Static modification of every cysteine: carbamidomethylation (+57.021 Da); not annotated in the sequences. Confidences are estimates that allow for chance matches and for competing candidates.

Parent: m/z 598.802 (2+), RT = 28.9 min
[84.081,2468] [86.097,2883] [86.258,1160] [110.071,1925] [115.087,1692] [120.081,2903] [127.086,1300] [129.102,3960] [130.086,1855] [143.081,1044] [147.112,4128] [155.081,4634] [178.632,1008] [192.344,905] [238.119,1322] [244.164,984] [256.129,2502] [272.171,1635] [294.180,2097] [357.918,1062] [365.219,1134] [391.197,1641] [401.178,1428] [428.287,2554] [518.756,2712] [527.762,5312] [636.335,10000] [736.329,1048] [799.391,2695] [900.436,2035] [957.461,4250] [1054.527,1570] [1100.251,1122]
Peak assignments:
147.112: y1 +K
294.180: y2 +F
365.219: y3 +A
636.335: y6 +PSS
799.391: y7 +Y
900.436: y8 +T
957.461: y9 +G
1054.527: y10 +P
527.762: y10(2+)
143.081: b2 +AA
129.102: y1-18
130.086: y1-17
391.197: y7-18(2+)
518.756: y10-18(2+)
115.087: a2
127.086: int. PG-28
155.081: int. PG
238.119: int. PGT-18
256.129: int. PGT
84.081: imm. K-17
120.081: imm. F
Peptide matches:
* AAPGTYPSSAFK (prob. 0.99)
Modified residues: none
Calculated monoisotopic mass: 1195.5873 Da
Share of listed intensity explained: 78%
From protein: RNA polymerase II degradation factor 1 (ASPBRDRAFT_117017, A0A1L9UWI9)
Residues: 396-407
Protein's organism: Aspergillus brasiliensis
Neutral mass: 1195.589 Da

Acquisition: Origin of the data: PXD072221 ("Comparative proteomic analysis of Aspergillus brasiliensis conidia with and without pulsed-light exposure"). Sample from Aspergillus brasiliensis CBS 101740. The sample: strain: CBS 101740; material: conidia; treatment: pulsed light; dose: 1.24 J/cm2. Digestion enzyme: trypsin. Run on Q Exactive HF.